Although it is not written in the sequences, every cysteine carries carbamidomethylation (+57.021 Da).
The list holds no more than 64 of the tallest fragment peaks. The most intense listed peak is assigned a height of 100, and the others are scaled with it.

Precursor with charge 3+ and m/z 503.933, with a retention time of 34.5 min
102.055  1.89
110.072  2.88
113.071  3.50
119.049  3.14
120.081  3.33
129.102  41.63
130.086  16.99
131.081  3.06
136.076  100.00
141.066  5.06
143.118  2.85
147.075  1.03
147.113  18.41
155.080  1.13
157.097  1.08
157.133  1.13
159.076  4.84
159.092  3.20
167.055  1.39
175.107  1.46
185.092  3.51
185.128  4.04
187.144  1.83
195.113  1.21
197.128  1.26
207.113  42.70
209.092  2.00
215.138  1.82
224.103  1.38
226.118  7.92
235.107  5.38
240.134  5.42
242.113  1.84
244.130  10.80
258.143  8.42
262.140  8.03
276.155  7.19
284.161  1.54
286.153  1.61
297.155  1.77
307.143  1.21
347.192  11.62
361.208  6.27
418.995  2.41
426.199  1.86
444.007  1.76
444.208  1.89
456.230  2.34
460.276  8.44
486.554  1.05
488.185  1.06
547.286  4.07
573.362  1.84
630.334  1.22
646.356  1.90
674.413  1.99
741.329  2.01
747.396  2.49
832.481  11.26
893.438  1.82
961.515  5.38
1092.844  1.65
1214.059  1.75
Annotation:
Y immonium	136.076
a2+	207.113
y1-H2O+	129.102
y1+	147.113
y1-NH3+	130.086
y3+	347.192
y8+	832.481
internal DK	244.130
y4+	460.276
y2-H2O+	258.143
y2+	276.155
b2+	235.107
y9+	961.515
internal GT-H2O	141.066
internal GT	159.076
internal LA	185.128
internal GT-CO	131.081
y6+	674.413
internal ADKE	444.208
E immonium	102.055
y5+	573.362
internal TL-CO	187.144
internal TL	215.138
internal TL-H2O	197.128
internal LA-CO	157.133
Potential peptides: {"AYADKEGTTLLAEK": "99%"}
Modified residues: none; Chemical formula: C66H108N16O24; Calculated mass: 1508.7722 Da; Matched intensity: 77%; Backbone bonds with an ion: 9 of 13; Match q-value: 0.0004; Residues whose order the peaks leave open: A1-Y2, A3-K5, G7-T8

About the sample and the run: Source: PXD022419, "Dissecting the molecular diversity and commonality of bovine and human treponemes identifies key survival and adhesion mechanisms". Experimental condition: material: cell pellet. Peptides were produced with trypsin as the protease. Analysis was carried out on Q Exactive.